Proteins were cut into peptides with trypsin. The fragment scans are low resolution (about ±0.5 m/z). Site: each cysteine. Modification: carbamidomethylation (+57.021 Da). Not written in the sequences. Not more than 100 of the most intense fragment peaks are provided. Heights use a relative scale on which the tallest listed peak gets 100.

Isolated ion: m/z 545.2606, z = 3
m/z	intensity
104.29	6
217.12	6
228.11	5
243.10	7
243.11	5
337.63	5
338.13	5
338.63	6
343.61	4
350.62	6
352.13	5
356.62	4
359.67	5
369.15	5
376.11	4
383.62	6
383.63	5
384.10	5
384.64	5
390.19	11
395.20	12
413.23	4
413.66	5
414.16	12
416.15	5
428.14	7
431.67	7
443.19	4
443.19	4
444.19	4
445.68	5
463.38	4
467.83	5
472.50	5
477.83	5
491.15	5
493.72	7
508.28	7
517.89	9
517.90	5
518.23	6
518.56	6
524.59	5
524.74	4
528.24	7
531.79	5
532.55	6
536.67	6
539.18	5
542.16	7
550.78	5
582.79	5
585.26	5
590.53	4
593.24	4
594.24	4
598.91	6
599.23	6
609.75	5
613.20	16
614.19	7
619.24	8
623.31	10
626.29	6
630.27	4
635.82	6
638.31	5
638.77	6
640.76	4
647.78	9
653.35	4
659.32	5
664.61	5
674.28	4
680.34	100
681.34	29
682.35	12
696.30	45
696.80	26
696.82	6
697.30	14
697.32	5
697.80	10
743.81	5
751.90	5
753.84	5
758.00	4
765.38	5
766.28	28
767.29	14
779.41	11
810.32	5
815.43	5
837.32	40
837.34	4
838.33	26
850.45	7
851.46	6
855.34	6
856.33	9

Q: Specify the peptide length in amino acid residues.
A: A total of 14 residues.

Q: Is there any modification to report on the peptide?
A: Affirmative: oxidation on M6.

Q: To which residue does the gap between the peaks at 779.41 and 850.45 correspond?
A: They sit 71.04 apart, and that matches alanine (A) (residue mass 71.04).

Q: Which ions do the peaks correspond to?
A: 243.10 (b2) | 390.19 (y7(2+)) | 395.20 (y3) | 508.28 (y4) | 619.24 (b5-H2O) | 623.31 (y5) | 647.78 (y11(2+)) | 680.34 (y6) | 681.34 (y6 iso1) | 696.30 (y12(2+)) | 766.28 (b6-H2O) | 767.29 (b6-H2O iso1) | 779.41 (y7) | 837.32 (b7-H2O) | 850.45 (y8) | 855.34 (b7)

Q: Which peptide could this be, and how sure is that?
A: ELPHCM(ox)AVGDLFTK [very strong]

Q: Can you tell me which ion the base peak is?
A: m/z 680.34 = y6; the last 6 residues (GDLFTK), charge 1+.

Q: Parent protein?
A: Pyruvate dehydrogenase [NADP(+)], mitochondrial (PNO, Q94IN5), residues 1499 to 1512.

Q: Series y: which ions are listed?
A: y3, y4, y5, y6, y7, y8, y11 and y12.